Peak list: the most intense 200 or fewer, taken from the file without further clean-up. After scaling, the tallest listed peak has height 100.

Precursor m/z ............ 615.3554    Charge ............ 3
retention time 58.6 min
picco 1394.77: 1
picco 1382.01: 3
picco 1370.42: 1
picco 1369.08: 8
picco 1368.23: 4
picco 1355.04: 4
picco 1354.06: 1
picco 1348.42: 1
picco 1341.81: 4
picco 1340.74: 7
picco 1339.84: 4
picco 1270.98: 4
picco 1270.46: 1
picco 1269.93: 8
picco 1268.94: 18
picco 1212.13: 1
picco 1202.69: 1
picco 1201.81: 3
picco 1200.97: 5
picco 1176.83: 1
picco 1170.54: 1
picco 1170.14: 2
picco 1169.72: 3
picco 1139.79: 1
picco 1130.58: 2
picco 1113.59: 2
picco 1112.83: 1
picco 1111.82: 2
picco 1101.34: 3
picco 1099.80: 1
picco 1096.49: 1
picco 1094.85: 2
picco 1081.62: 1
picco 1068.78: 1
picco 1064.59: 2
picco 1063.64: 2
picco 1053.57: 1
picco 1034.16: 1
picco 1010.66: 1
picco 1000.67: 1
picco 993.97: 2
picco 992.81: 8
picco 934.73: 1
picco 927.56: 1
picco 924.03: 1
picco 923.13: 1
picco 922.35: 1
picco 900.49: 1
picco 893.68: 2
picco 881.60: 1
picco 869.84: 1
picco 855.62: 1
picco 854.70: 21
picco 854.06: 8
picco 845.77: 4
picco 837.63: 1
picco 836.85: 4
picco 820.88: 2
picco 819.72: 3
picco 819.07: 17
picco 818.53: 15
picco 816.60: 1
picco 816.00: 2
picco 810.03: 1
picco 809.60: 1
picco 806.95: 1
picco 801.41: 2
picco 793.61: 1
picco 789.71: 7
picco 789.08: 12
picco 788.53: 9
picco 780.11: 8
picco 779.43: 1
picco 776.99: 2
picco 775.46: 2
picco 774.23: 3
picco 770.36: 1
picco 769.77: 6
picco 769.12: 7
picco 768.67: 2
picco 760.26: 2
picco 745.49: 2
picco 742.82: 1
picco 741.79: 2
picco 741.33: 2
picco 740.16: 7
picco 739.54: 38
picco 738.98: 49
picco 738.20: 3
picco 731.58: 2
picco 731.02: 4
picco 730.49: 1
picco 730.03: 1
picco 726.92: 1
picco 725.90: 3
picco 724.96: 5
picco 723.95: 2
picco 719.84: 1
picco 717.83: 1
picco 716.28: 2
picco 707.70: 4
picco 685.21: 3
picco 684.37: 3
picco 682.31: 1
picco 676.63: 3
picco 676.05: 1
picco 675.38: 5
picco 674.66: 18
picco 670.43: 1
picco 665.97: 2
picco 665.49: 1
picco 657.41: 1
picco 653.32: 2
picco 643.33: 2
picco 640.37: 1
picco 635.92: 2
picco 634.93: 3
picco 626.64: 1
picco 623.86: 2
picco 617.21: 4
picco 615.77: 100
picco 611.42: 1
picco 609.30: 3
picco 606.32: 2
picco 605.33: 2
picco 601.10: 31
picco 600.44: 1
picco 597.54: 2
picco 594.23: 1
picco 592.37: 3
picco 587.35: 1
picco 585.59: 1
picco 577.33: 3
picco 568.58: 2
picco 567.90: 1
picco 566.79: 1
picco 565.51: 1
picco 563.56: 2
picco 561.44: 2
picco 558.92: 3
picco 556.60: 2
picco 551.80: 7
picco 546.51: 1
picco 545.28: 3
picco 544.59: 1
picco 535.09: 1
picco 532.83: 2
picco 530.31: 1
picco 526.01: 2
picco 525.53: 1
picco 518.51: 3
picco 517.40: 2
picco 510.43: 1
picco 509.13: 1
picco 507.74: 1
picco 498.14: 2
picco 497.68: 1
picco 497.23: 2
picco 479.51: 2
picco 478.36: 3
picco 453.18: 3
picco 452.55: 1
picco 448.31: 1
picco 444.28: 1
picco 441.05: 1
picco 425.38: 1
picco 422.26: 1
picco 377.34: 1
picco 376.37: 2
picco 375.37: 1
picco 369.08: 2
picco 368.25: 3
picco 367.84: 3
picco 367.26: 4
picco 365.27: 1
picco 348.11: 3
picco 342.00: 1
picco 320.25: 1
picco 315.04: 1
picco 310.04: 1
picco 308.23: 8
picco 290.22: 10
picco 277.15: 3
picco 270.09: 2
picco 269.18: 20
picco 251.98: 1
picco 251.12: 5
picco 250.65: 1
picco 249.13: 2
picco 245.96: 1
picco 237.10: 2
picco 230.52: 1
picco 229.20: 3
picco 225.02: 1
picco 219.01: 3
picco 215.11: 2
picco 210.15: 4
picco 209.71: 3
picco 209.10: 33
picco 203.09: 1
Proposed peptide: HAVGLVRPVSIAFEVIH (99%)
Modified residues: none
Formula: C86H138N24O21
Bond coverage: 11 of 16
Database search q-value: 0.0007
Peptide ends: one end was not made by the enzyme
Residues the ladder does not order: P8-A12, I16-H17
Peak identities: 209.10 [b2+], 251.12 [y2-H2O+], 269.18 [y2+], 290.22 [b3-H2O+], 308.23 [b3+], 365.27 [b4+], 367.26 [b7++], 478.36 [b5+], 497.23 [y4+], 577.33 [b6+], 601.10 [b12++], 674.66 [b13++], 738.98 [b14++], 769.12 [y14++], 788.53 [b15++], 818.53 [y15++], 854.06 [y16++], 1200.97 [b12+], 1201.81 [b12+ 13C]

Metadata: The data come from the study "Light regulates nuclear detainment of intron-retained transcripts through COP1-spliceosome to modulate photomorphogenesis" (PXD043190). The specimen is from Arabidopsis thaliana. Recorded for this sample: genotype: DCS4 overexpression (Flag tag); treatment: immunoprecipitation bait DCS4 (Flag tag). Digestion of the proteins employed trypsin. Fragmentation was carried out by HCD, with Orbitrap Fusion as the instrument. Fragments were measured at unit resolution, so match them within 0.5 m/z.